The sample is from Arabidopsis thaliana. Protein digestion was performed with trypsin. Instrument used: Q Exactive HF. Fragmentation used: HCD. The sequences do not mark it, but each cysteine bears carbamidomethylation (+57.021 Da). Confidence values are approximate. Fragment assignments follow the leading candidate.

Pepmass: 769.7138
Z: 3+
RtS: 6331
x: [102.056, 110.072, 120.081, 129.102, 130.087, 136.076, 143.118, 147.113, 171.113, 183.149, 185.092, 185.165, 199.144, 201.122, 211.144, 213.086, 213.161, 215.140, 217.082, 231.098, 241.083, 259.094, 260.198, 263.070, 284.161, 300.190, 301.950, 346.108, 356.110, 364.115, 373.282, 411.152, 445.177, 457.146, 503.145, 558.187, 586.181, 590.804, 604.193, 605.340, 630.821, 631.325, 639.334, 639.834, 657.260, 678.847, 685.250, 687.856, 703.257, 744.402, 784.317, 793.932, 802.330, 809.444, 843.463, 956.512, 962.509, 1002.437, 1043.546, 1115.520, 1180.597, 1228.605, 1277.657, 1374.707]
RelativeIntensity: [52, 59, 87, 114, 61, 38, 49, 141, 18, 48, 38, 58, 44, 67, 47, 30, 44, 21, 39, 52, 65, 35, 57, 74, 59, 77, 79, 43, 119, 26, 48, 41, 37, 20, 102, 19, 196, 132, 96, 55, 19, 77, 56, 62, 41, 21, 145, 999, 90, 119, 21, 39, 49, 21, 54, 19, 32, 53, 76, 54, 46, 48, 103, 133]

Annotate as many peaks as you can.
687.856  y12++
147.113  y1
1374.707  y12
590.804  y10++
356.110  b3-H2O
744.402  y13++
129.102  y1-H2O
1277.657  y11
503.145  b4-H2O
604.193  b5-H2O
703.257  b6-H2O
120.081  immonium F
300.190  internal TVV
1043.546  y9
263.070  internal DM[+15.9949]
201.122  internal TV
241.083  b2-H2O
639.834  y11++ iso1
130.087  y1-NH3
110.072  immonium H
185.165  internal VL-CO
260.198  y2
639.334  y11++
843.463  y15++
231.098  a2
102.056  a1
802.330  b7-H2O
183.149  internal LP-CO
373.282  y3
211.144  internal LP
1180.597  y10
213.161  internal VL
199.144  internal VV
793.932  y14++
259.094  b2
809.444  y7
678.847  y12-H2O++
630.821  y11-NH3++
956.512  y8

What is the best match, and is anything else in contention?
EEDM[+15.9949]TVVLPPHSFSSFDLLK [99%]

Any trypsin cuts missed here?
It has none.